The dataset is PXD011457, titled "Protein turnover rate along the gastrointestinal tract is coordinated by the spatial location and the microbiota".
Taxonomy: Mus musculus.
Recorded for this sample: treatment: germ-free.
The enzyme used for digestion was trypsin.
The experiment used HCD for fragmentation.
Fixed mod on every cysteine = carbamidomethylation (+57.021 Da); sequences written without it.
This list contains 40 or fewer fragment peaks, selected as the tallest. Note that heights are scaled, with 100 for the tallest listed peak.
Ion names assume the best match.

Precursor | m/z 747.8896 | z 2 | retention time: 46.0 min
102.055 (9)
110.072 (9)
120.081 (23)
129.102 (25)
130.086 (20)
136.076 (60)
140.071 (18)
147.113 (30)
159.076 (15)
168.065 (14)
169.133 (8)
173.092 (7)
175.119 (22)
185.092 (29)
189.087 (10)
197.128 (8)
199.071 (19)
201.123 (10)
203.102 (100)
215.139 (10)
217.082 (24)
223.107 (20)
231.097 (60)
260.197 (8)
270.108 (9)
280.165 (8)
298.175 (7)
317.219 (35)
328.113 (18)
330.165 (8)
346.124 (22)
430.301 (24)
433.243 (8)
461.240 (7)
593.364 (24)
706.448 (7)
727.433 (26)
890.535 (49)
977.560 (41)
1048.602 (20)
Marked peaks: 147.11 y1+ +K; 260.20 y2+ +L; 317.22 y3+ +G; 430.30 y4+ +I; 593.36 y5+ +Y; 706.45 y6+ +I; 890.54 y8+ +PS; 977.56 y9+ +S; 1048.60 y10+ +A; 231.10 b2+ +TE; 346.12 b3+ +D; 129.10 y1-H2O+; 130.09 y1-NH3+; 328.11 b3-H2O+; 203.10 a2+; 159.08 int(AS); 173.09 int(TA); 185.09 int(SP); 189.09 int(DT-CO); 199.07 int(DT-H2O); 201.12 int(SI); 217.08 int(DT); 280.17 int(PSI-H2O); 298.18 int(PSI); 461.24 int(PSIY); 102.06 imm E; 136.08 imm Y
Possible sequences:
  TEDTASPSIYIGLK (99%)
Formula: C66H107N15O24
Monoisotopic mass: 1493.7613 Da
Explained intensity: 79%
Cleavages seen: 11 of 13
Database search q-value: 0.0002
Protein's organism: Mus musculus
Precursor neutral mass: 1493.765 Da
Residues the ladder does not order: T1-E2, P7-S8